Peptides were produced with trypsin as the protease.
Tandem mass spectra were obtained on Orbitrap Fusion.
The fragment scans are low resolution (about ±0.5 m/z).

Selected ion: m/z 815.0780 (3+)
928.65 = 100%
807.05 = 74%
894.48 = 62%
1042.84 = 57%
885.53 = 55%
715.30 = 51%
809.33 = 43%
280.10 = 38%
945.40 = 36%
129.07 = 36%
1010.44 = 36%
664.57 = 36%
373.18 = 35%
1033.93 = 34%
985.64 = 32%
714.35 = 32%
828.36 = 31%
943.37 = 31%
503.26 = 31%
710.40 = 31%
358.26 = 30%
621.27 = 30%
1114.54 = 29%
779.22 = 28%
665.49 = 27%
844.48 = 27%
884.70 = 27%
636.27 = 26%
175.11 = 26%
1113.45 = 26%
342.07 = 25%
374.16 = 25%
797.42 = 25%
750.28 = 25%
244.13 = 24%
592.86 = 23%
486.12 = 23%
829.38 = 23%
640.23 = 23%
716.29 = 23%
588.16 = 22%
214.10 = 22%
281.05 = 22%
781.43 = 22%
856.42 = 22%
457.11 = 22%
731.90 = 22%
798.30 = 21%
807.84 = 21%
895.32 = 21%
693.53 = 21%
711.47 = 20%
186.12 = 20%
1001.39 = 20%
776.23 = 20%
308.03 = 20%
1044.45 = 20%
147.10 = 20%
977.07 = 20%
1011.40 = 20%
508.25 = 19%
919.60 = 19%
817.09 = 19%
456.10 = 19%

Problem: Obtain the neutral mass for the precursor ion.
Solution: Mass (neutral) 2442.212 Da, computed as (m/z − 1.00728) × 3.

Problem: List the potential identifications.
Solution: SGSGANNSGVNAVSGAGLDLPDKISR
Probability: 99%

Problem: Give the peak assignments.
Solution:
y1 175.11
y4 503.26
y6 715.30
y6 2+ 358.26
y7 828.36
y8 943.37
y10 1113.45
y13 2+ 664.57
y14 2+ 714.35
y15 2+ 750.28
y16 2+ 807.05
y17 2+ 856.42
y19 2+ 928.65
y20 2+ 985.64
y21 2+ 1042.84
b7 588.16
b11 945.40
b5-H2O 342.07
b6-H2O 456.10
b6-NH3 457.11
y11 2+ or b14-H2O 2+ 592.86
y12 2+ or b15-H2O 2+ 621.27
p-H2O 3+ 809.33
y6 M+1 716.29

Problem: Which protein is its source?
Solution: LD21662p (anon-WO0172774.118, Q9VSW7, Drosophila melanogaster), residues 179 to 204 (other genes whose proteins hold it: 3).

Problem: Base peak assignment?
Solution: For m/z 928.65, the assignment is y19 2+: the last 19 residues (SGVNAVSGAGLDLPDKISR), charge 2+.

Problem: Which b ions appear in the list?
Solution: b7 and b11.